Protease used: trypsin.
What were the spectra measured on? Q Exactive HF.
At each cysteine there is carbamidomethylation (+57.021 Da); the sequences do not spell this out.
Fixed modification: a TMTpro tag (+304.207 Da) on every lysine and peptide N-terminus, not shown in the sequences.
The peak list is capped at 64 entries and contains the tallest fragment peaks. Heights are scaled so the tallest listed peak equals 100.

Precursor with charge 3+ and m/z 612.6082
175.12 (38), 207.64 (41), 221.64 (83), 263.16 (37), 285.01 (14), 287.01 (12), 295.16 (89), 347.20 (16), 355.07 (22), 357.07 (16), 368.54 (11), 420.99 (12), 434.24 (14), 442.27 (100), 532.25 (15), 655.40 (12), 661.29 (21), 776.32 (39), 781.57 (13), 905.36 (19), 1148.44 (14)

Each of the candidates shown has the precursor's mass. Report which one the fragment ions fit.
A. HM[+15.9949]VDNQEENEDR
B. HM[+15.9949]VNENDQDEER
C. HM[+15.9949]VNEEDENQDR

Option C. Matched b and y ions per candidate: 5 for A, 6 for B and 9 for C.

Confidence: 0.99
Peak assignments: y1 at 175.12, b1 2+ at 221.64, b2 2+ at 295.16, b1 at 442.27, y4 at 532.25, y5 at 661.29, y6 at 776.32, y7 at 905.36, y9 at 1148.44